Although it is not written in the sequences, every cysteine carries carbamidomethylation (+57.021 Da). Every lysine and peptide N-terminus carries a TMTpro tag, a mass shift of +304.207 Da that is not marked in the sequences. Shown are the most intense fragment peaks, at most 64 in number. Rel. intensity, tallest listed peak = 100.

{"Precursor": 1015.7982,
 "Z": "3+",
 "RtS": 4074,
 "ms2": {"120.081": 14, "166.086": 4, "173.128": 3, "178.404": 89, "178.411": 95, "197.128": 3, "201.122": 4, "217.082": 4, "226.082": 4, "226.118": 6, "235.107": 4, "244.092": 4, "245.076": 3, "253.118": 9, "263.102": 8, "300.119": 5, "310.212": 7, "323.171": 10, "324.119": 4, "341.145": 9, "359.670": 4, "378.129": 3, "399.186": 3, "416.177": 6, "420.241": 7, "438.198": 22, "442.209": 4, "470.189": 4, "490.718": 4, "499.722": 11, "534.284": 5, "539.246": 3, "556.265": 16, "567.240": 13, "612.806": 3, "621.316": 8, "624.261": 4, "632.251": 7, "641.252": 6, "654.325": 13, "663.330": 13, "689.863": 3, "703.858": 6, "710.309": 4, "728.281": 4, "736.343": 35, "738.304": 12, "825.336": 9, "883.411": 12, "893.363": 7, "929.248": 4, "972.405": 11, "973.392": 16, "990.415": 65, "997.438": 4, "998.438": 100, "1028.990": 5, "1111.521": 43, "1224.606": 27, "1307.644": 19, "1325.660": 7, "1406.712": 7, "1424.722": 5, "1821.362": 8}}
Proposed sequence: DNSDFDLLTVSETANEPPQDEGNSF
Probability correct: 99%
Mods: only the fixed ones
Chemical formula: C123[13C]7H194N30[15N]2O52
Theoretical neutral mass: 3044.3695 Da
Error: +1.1 ppm
Matched intensity: 60%
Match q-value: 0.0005
Protein match: Eukaryotic translation initiation factor 3 subunit D (EIF3D, O15371)
Protein positions: 282-306
Protein's organism: Homo sapiens
Observed mass: 3044.373 Da
Termini: one end was not made by the enzyme
Order taken from the database: S11-E16, P18-N23
Fragment ions: 166.09 y(1) | 253.12 y(2) | 893.36 y(8) | 990.42 y(9) | 420.24 b(1) | 534.28 b(2) | 621.32 b(3) | 736.34 b(4) | 883.41 b(5) | 998.44 b(6) | 1111.52 b(7) | 1224.61 b(8) | 1325.66 b(9) | 1424.72 b(10) | 235.11 y(2)-H2O | 972.41 y(9)-H2O | 973.39 y(9)-NH3 | 1307.64 b(9)-H2O | 1406.71 b(10)-H2O | 173.13 internal-TV-CO | 201.12 internal-TV | 217.08 internal-SE | 226.08 internal-NE-H2O | 226.12 internal-PQ | 244.09 internal-NE | 245.08 internal-DE | 263.10 internal-DF | 323.17 internal-PPQ | 341.15 internal-NEP | 378.13 internal-DFD | 416.18 internal-ETAN | 438.20 internal-NEPP | 470.19 internal-PQDE | 567.24 internal-PPQDE | 624.26 internal-PPQDEG | 641.25 internal-PQDEGN | 120.08 immonium F

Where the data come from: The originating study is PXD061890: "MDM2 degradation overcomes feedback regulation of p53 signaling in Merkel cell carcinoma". Derived from Homo sapiens. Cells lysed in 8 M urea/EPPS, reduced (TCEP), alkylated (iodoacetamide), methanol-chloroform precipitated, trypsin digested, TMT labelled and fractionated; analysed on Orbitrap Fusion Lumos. Peptides were generated by digestion with trypsin. Instrument used: Orbitrap Fusion Lumos. Fragmentation used: HCD.